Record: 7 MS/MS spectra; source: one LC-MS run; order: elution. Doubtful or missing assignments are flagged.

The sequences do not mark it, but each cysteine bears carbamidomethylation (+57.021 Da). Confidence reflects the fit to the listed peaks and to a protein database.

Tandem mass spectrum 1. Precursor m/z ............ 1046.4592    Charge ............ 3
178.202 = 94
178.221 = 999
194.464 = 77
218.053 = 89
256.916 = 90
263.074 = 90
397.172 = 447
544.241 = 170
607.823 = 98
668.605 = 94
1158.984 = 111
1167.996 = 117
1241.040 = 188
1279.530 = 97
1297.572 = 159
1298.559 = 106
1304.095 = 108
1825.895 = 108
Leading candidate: (pyro)-QAVDFLSNEGHIYSTVDDDHFK(gg)STDAE
Estimated confidence: tentative, 60%
Alternative assignments: something unlisted (tentative, 40%)
Ion assignments: y21++ 1241.04, y22++ 1297.57, b4 397.17, b5 544.24

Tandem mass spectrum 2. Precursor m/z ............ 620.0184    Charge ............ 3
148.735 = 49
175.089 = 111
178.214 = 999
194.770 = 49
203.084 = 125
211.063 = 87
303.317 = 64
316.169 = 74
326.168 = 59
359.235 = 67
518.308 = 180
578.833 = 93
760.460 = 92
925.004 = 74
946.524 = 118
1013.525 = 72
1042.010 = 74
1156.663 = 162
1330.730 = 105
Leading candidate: MALVLSSPLWK(gg)PVFR
Estimated confidence: firm, 99%
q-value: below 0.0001; Protein's organism: Homo sapiens
Ion assignments: y4 518.31, y6 946.52, y8 1156.66, y8++ 578.83, y10 1330.73, b2 203.08, b3 316.17, a2 175.09

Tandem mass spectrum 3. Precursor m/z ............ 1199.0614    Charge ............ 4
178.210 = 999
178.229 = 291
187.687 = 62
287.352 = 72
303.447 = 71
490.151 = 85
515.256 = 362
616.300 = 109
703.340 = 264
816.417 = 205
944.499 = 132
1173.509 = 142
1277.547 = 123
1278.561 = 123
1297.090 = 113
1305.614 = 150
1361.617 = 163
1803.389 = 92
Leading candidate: EWGNKPSDCVPYK(gg)DEELYDLPAPCTPLSLSCLQLSTPENR
Estimated confidence: tentative, 50%
Alternative assignments: EWGNK(gg)PSDCVPYKDEELYDLPAPCTPLSLSCLQLSTPENR (speculative, 10%); something unlisted (tentative, 40%)
Ion assignments for the leading candidate: y4 515.26, y5 616.30, y6 703.34, y7 816.42, b10 1173.51

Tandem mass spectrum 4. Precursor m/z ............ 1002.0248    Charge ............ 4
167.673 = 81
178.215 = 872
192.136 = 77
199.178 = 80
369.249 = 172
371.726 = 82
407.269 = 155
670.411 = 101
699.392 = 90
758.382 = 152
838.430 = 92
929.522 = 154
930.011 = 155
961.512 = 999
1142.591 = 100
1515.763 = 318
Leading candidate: LIAALSTPSQQVQESVASCLPPLVPAIK(gg)EDAGGM(ox)IQR
Estimated confidence: tentative, 60%
Alternative assignments: something unlisted (tentative, 40%)
Ion assignments: y13 1515.76, y13++ 758.38, y17++ 961.51, b4 369.25, b7 670.41, a2 199.18

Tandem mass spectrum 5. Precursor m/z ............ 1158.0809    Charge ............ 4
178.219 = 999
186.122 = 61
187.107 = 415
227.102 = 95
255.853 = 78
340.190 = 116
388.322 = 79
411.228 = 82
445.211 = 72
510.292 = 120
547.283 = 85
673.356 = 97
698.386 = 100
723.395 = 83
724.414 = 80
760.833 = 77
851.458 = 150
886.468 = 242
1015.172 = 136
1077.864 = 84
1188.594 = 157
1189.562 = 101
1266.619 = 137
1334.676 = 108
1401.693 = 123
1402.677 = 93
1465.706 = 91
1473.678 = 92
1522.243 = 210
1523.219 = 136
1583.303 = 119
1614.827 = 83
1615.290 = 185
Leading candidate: NVPEIAVYPAFEAPPQYVLPTYEM(ox)AVK(gg)M(ox)PEKEPPPPYLPA
Estimated confidence: speculative, 35%
Alternative assignments: NVPEIAVYPAFEAPPQYVLPTYEM(ox)AVKM(ox)PEK(gg)EPPPPYLPA (speculative, 25%); something unlisted (tentative, 40%)
Ion assignments for the leading candidate: y2 187.11, y8 851.46, y12 1334.68, y27++ 1614.83, b7 723.40, b8 886.47, b13 1401.69, a2 186.12, int PPQYVL 698.39

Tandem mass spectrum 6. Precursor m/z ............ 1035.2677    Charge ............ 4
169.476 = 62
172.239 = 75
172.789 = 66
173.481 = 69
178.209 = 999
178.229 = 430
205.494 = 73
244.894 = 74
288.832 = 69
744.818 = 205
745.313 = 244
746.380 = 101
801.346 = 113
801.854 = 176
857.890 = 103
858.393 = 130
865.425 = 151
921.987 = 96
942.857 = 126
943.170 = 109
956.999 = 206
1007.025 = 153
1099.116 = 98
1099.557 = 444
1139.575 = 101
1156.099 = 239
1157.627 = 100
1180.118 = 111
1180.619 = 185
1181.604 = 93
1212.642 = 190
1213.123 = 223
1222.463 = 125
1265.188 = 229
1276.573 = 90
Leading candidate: SANYCHTSQGDPIGLILLGEVALGNMYELKHASHISK(gg)
Estimated confidence: tentative, 40%
Alternative assignments: SANYCHTSQGDPIGLILLGEVALGNMYELK(gg)HASHISK (speculative, 20%); something unlisted (tentative, 40%)
Ion assignments for the leading candidate: y16++ 957.00, y19++ 1099.56, y20++ 1156.10, y21++ 1212.64, y32+++ 1181.60, b14++ 744.82, b15++ 801.35, b16++ 857.89, b14++ isotope 745.31, b15++ isotope 801.85, b16++ isotope 858.39

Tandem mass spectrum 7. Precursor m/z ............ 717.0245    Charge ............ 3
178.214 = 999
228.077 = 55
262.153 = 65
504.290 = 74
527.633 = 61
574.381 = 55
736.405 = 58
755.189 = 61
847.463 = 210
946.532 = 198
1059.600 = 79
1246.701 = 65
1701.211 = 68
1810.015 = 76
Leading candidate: GTGLDEAMEWLVETLK(gg)SR
Estimated confidence: good, 90%
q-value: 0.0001; Protein's organism: Homo sapiens
Ion assignments: y2 262.15, y3 504.29, y6 847.46, y7 946.53

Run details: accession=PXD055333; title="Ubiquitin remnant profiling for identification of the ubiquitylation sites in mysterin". This one is from Homo sapiens. Conditions of this sample: strain: HEK293T; material: cells; genotype: mysterin RING finger mutant (H4014N) overexpression; extract: K-ε-GG ubiquitin remnant peptide enrichment. Proteolysis: trypsin. The spectra come from Orbitrap Fusion Lumos, and fragmentation was by HCD.